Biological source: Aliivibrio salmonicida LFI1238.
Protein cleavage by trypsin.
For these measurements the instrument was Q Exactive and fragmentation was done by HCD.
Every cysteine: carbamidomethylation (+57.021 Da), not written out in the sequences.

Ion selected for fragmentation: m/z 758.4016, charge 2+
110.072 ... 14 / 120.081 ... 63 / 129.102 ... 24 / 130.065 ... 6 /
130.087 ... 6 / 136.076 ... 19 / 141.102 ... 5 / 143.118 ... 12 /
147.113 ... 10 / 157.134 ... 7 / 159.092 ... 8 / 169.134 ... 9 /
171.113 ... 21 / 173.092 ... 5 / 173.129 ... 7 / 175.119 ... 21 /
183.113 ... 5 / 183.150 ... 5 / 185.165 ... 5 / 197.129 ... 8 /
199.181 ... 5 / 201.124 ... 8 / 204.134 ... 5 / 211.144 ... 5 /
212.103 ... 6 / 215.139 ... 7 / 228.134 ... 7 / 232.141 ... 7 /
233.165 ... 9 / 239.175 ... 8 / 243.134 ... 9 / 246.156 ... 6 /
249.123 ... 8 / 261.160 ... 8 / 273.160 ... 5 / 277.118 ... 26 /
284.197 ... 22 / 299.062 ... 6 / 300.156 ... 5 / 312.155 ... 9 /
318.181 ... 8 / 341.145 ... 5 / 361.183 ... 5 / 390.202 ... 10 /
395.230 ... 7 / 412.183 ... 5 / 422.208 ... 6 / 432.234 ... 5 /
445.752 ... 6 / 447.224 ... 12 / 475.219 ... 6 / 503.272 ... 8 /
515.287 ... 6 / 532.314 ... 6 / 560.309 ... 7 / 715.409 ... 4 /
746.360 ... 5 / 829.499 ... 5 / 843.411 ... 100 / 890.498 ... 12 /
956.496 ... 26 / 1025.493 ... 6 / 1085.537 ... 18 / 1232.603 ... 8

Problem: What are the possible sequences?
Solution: LGLFELPNEAWAR - 99%

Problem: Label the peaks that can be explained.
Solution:
ion	m/z
y7	843.411
Imm-F	120.081
int. FE	277.118
y8	956.496
b3	284.197
y1	175.119
b2	171.113
y9	1085.537
int. GLFE	447.224
a2	143.118
int. LFE	390.202
int. EL	243.134
int. LF-CO	233.165
int. LF	261.160
int. GLF	318.181
Imm-W	159.092
int. FE-CO	249.123
y4	503.272
y10	1232.603
b5	560.309
int. EL-CO	215.139
a5	532.314
y2	246.156
int. PN	212.103
y7++	422.208
int. PNEA	412.183
int. LP	211.144
int. LP-CO	183.150
int. PNE	341.145
y3	432.234
y6	746.360